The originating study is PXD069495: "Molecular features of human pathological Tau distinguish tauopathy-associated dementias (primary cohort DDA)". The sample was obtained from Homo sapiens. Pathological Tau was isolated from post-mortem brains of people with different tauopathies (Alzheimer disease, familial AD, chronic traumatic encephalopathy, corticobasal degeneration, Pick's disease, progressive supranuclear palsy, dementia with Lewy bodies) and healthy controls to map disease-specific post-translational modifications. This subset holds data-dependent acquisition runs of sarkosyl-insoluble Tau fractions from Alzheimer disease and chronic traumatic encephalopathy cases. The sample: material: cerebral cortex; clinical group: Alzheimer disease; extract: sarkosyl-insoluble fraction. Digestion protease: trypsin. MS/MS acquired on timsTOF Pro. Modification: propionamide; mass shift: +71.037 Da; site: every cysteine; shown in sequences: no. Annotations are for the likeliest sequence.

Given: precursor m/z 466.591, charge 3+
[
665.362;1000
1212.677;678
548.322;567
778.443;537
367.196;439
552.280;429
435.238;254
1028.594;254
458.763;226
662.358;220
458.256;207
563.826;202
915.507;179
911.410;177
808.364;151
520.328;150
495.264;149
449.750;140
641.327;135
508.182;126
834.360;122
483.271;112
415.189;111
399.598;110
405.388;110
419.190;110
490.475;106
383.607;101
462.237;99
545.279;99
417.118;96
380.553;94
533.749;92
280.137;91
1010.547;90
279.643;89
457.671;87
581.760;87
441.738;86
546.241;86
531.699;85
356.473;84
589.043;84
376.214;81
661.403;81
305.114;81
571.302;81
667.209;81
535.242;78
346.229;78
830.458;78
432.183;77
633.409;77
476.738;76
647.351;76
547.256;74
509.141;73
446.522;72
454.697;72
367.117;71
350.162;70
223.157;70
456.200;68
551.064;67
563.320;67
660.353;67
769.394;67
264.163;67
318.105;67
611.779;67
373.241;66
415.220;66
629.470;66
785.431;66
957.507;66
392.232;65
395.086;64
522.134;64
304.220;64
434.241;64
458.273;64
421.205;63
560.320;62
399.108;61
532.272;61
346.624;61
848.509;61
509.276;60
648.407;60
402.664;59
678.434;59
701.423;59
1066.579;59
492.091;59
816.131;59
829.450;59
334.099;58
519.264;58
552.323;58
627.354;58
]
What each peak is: 367.196 y3+, 495.264 y4+, 552.280 y5+, 665.362 y6+, 778.443 y7+, 915.507 y8+, 458.256 y8++, 1028.594 y9+, 563.320 y10++, 1212.677 y11+, 449.750 y8-NH3++, 662.358 y12-NH3++, 829.450 b8-NH3+, 435.238 internal-SPLH, 462.237 internal-LGQY
First choice: GQSPLHILGQYGK (secure)
Modifications: none
Formula: C63H100N18O18
Calculated monoisotopic mass: 1396.7463 Da
Matched intensity: 38%
Cleavages seen: 9 of 12
Protein match: Rabankyrin-5 (ANKFY1, Q9P2R3)
Position in protein: 1006-1018
Observed mass: 1396.751 Da